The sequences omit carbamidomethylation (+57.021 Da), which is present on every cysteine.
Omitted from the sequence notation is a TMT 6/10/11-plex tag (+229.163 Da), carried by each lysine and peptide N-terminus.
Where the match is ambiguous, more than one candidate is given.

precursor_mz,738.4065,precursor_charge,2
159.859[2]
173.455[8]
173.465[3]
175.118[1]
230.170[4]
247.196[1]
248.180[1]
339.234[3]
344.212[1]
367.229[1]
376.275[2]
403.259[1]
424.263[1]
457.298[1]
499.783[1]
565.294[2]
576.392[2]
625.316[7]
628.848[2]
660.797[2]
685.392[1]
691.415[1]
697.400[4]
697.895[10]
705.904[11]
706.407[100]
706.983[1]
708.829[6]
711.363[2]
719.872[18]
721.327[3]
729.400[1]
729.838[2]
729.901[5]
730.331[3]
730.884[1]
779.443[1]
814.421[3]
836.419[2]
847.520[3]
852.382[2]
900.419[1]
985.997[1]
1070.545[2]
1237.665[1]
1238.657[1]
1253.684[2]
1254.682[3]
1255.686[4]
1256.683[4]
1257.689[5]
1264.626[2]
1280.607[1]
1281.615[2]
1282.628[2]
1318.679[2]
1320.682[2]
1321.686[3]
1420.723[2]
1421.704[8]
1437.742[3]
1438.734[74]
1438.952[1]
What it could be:
- HM(ox)DRDTVK - 90%
Chemical formula: C56[13C]8H108N16[15N]2O19S
Share of listed intensity explained: 35%
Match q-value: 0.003
Explained peaks: {"230.170": "cleaved tag", "339.234": "a1", "367.229": "b1", "376.275": "y1", "424.263": "y5++", "565.294": "b3-CH4SO", "576.392": "y3", "691.415": "y4", "706.407": "p-CH4SO++", "729.400": "p-H2O++", "836.419": "b5-CH4SO", "847.520": "y5", "900.419": "b5"}

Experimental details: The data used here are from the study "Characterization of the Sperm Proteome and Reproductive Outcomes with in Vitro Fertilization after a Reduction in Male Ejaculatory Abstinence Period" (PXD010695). The biological material was derived from Homo sapiens. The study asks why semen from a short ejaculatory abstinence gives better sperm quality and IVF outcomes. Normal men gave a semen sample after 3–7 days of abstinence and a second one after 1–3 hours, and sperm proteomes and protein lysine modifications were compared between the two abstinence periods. Recorded for this sample: material: sperm from semen; clinical group: normal. The digest was prepared with trypsin. Fragmentation was carried out by HCD, with Orbitrap Fusion as the instrument.